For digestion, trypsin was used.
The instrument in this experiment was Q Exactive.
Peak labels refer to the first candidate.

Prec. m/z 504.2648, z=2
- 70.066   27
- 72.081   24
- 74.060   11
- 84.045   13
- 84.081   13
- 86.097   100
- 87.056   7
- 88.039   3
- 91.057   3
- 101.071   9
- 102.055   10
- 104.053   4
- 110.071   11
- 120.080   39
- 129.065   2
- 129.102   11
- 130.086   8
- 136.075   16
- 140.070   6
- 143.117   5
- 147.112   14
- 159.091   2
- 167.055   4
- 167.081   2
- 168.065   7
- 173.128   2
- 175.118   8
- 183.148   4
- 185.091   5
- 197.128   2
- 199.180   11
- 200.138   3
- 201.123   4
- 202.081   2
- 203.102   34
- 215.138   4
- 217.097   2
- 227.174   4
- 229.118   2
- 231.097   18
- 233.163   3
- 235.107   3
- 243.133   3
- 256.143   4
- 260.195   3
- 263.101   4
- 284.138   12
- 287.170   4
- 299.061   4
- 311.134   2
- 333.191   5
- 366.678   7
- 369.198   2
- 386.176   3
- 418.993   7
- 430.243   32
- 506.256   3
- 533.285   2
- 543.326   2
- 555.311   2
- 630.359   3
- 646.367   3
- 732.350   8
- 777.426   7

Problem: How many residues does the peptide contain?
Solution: 8 residues long.

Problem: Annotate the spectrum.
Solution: 147.112 is y1; 333.191 is y2; 430.243 is y3; 543.326 is y4; 630.359 is y5; 777.426 is y6; 231.097 is b2; 129.102 is y1-H2O; 130.086 is y1-NH3; 74.060 is a1; 203.102 is a2; 173.128 is int SI-CO; 201.123 is int SI; 217.097 is int FS-H2O; 235.107 is int FS; 256.143 is int PW-CO; 284.138 is int PW; 70.066 is P immonium; 84.045 is E-H2O immonium; 84.081 is K-NH3 immonium; 86.097 is L/I immonium; 102.055 is E immonium; 120.080 is F immonium; 159.091 is W immonium

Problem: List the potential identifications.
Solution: TEFSIPWK (prob. 0.99)

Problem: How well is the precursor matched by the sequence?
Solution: m/z calculated: 504.2635. Resulting error: +2.6 ppm.